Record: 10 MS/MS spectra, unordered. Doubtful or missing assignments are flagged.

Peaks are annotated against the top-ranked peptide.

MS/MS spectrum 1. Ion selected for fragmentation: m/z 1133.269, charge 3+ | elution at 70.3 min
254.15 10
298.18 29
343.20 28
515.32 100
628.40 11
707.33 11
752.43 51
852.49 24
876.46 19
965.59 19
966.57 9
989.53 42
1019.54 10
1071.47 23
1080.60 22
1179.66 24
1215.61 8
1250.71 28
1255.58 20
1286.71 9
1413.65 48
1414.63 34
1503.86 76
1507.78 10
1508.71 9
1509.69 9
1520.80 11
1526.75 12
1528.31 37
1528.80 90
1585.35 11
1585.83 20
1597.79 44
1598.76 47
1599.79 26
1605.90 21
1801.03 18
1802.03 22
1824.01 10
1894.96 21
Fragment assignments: {"int(PGV)": 254.15, "int(LPS)": 298.18, "b3": 343.20, "y5": 515.32, "y6": 628.40, "y15²⁺": 752.43, "y8": 852.49, "y9": 965.59, "y10": 1080.60, "y11": 1179.66, "y12": 1250.71, "b13": 1413.65, "y15": 1503.86, "b14-H2O": 1508.71, "b14-NH3": 1509.69, "b14": 1526.75, "y30²⁺": 1528.31, "y30²⁺+i": 1528.80, "b15": 1597.79, "y18": 1801.03, "y18+i": 1802.03, "b18": 1894.96}
Top candidate: TQLPSGSELSLYDIAPVTPGVAVDLSHIPTAVK with a sodium ion in place of a proton (+21.982 Da) (unlocalised) (weak, 40%) / other (weak, 60%)

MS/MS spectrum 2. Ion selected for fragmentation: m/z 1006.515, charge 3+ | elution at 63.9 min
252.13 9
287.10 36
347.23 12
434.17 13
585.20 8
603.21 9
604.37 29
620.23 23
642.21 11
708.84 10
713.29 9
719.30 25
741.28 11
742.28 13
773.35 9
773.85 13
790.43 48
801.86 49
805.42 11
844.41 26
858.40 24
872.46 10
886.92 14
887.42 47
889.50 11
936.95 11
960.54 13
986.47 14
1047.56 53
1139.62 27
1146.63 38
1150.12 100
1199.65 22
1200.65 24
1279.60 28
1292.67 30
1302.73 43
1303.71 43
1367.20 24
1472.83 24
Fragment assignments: none
Top candidate: unassigned

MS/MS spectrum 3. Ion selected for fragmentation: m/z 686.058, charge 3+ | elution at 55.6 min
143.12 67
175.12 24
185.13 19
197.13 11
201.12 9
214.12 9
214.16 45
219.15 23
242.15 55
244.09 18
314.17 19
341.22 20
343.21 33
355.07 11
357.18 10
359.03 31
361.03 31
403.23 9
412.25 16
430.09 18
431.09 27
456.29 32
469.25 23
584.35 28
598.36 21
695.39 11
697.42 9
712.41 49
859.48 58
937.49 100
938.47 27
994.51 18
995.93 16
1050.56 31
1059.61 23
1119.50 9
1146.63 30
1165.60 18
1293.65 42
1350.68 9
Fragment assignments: {"y1": 175.12, "y3": 343.21, "int(VVNV)": 412.25, "y4": 456.29, "y5": 584.35, "b6": 598.36, "y6-NH3": 695.39, "b7": 697.42, "y6": 712.41, "y7": 859.48, "y9": 1059.61, "y10": 1146.63}
Top candidate: ADKIAVVNVSSIFQQLPAR (very strong, 99%)
PTMs: none
Cleavages seen: 10 of 18
Order not fixed by the main ion series: A1-V6, N8-V9, S11-I12, P17-A18

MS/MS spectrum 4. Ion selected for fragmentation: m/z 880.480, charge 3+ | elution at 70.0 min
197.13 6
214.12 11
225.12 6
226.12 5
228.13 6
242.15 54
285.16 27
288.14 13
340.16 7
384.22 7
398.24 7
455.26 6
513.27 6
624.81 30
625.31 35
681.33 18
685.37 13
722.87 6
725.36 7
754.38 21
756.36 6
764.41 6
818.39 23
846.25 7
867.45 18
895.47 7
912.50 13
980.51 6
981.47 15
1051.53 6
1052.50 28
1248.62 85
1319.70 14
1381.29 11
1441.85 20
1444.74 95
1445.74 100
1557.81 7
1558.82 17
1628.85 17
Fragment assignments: {"int(PV)": 197.13, "int(NV)": 214.12, "b2-NH3": 225.12, "int(QV)": 228.13, "b2": 242.15, "int(QVG)": 285.16, "int(VGM)": 288.14, "int(VGIN)": 384.22, "b4": 398.24, "y11²⁺": 624.81, "y11²⁺+i": 625.31, "y6": 681.33, "b7": 685.37, "y13²⁺": 722.87, "y7": 818.39, "b9-NH3": 895.47, "b9": 912.50, "y8": 981.47, "y9": 1052.50, "y11": 1248.62, "y13": 1444.74, "y13+i": 1445.74, "y14": 1557.81, "y15": 1628.85}
Top candidate: IQVGMVGINVALPVPVAYHSFGGWK (very strong, 99%)
PTMs: none
Cleavages seen: 12 of 24
Order not fixed by the main ion series: I1-Q2, V3-G4, M5-G7, I8-N9, P13-V14, P15-V16, S20-K25

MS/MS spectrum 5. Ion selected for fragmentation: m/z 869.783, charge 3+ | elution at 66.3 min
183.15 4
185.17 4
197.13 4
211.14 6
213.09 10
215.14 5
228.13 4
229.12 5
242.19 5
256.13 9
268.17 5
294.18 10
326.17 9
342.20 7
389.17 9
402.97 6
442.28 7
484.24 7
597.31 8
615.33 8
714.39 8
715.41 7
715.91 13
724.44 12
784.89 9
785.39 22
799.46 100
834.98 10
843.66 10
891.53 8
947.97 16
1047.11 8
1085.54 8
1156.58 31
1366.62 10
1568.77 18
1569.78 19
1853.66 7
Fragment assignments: {"b3-H2O": 256.13, "int(PDL)": 326.17, "int(DIL)": 342.20, "b4": 389.17, "b5-H2O": 484.24, "b6-H2O": 597.31, "b6": 615.33, "y14²⁺": 784.89, "y9": 1085.54, "y10": 1156.58, "y14": 1568.77, "y14+i": 1569.78}
Top candidate: SSVDILVPDLPESVADATVATWH[Carbamidomethyl]K (very weak, 30%) / SSVDILVPDLPESVAD[Carbamidomethyl]ATVATWHK (very weak, 10%) / other (weak, 60%)

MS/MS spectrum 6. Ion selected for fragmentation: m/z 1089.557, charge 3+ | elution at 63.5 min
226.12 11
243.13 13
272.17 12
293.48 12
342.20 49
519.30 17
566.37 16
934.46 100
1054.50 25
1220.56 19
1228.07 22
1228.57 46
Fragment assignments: {"int(EI)": 243.13, "y2": 272.17, "b3": 342.20, "y8": 934.46, "y9-NH3": 1054.50, "y20²⁺": 1228.07, "y20²⁺+i": 1228.57}
Top candidate: LVEIIELPNHPWFVAC[Carbamidomethyl]QFHPEFTSTPR as its M+2 isotope (weak, 55%) / other (weak, 45%)

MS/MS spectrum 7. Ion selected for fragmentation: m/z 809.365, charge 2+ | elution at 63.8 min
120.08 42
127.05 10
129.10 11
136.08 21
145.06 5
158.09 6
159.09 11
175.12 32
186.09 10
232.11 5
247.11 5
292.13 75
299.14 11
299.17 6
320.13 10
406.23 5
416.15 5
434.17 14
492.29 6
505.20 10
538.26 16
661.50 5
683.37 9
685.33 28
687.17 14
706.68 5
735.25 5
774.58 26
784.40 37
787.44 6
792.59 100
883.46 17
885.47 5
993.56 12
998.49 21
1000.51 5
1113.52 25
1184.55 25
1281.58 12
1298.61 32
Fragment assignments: {"immonium F": 120.08, "a1": 145.06, "y1-NH3": 158.09, "y1": 175.12, "int(NA)": 186.09, "a2": 292.13, "b2": 320.13, "b3": 434.17, "b4": 505.20, "y4": 538.26, "y5": 685.33, "b6": 735.25, "y6": 784.40, "y7": 883.46, "y8": 998.49, "y9": 1113.52, "y10": 1184.55, "y11-NH3": 1281.58, "y11": 1298.61}
Top candidate: [Carbamidomethyl]-DFNADDVVFSFER (moderate, 65%) / D[Carbamidomethyl]FNADDVVFSFER (very weak, 10%) / other (very weak, 25%)

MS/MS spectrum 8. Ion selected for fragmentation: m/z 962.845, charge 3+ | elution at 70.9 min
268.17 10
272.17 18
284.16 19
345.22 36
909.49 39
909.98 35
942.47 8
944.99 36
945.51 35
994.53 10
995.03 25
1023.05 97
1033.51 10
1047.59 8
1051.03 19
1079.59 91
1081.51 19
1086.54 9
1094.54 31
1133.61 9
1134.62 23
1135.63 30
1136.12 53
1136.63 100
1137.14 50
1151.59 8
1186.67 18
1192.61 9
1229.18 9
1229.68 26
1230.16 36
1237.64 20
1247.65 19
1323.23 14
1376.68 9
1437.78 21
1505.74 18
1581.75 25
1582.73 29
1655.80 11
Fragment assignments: {"y17²⁺": 909.49, "y18²⁺": 944.99, "y19²⁺": 994.53, "y20²⁺": 1023.05, "y21²⁺": 1079.59, "y22²⁺": 1136.12, "y22²⁺+i": 1136.63, "y24²⁺": 1229.18, "y24²⁺+i": 1229.68}
Top candidate: GWGESVIIGVAGAGQEISTRPFQ[Deamidated]LVTGR (weak, 40%) / GWGESVIIGVAGAGQ[Deamidated]EISTRPFQLVTGR (weak, 40%) / other (very weak, 20%)

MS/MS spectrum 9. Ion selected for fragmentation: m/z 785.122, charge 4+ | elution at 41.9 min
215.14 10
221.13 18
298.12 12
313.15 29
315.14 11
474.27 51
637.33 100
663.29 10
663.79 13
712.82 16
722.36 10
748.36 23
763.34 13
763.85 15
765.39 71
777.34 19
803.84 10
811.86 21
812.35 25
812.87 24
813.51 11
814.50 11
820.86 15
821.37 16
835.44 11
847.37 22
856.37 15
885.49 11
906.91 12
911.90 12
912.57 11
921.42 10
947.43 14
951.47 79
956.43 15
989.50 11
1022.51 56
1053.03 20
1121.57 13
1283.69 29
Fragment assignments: {"int(TPN)": 313.15, "int(WQ)": 315.14, "y4": 474.27, "y5": 637.33, "y6-NH3": 748.36, "y6": 765.39, "y7": 951.47, "b8-H2O": 956.43, "y8": 1022.51, "y9": 1121.57}
Top candidate: [Carbamidomethyl]-VTPNMSTWRPC[Carbamidomethyl]DQVESAVAWQYGIER (very weak, 20%) / VTPNM[Carbamidomethyl]STWRPC[Carbamidomethyl]DQVESAVAWQYGIER (very weak, 10%) / VTPNMSTWRPC[Carbamidomethyl]D[Carbamidomethyl]QVESAVAWQYGIER (very weak, 5%) / VTPNMSTWRPC[Carbamidomethyl]DQVE[Carbamidomethyl]SAVAWQYGIER (very weak, 5%) / other (weak, 60%)

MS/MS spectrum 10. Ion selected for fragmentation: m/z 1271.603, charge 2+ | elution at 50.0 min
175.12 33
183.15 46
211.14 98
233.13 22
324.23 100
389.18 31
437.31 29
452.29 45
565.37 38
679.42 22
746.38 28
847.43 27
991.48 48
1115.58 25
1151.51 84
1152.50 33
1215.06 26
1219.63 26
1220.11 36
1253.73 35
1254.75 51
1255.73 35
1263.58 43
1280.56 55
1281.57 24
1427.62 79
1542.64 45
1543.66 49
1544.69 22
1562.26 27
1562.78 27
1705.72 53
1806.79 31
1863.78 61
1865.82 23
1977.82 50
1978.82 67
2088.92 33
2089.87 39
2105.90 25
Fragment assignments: none
Top candidate: unassigned

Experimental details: Proteins were subjected to digestion with trypsin. Fragmentation was carried out by HCD, with Q Exactive HF as the instrument.